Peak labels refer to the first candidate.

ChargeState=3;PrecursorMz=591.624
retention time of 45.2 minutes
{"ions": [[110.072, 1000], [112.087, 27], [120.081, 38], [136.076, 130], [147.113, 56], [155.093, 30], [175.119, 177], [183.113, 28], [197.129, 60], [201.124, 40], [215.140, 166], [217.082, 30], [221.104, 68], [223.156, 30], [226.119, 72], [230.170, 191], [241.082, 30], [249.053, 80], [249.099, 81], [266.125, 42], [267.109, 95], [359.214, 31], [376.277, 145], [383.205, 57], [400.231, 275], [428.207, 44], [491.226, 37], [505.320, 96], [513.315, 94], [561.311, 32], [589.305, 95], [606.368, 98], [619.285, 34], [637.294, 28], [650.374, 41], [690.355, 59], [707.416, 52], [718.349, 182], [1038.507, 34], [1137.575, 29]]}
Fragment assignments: [(175.119, "y1"), (400.231, "y3"), (513.315, "y4"), (650.374, "y5"), (637.294, "b5"), (383.205, "y3-NH3"), (491.226, "b4-H2O"), (619.285, "b5-H2O"), (718.349, "b6-H2O"), (215.140, "a2"), (226.119, "internal PQ"), (249.099, "internal EH-H2O"), (266.125, "internal HQ"), (267.109, "internal EH"), (110.072, "H immonium"), (112.087, "R-NH3 immonium")]
Suggested sequence: EIEHQVEEEHLPQR [highly likely]
Monoisotopic mass: 1771.8489 Da
Explained intensity: 61%
Cleavages seen: 5 of 13
From protein: Transmembrane protein 126 (Tmem126, Q9VLM7)
Protein positions: 207-220
Neutral mass: 1771.850 Da
Order not fixed by the main ion series: E1-Q5, V6-E9, P12-Q13

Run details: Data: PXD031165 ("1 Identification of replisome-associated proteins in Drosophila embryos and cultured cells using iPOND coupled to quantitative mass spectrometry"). The sample was prepared from Drosophila melanogaster. Digest: trypsin. Ion dissociation was performed by HCD.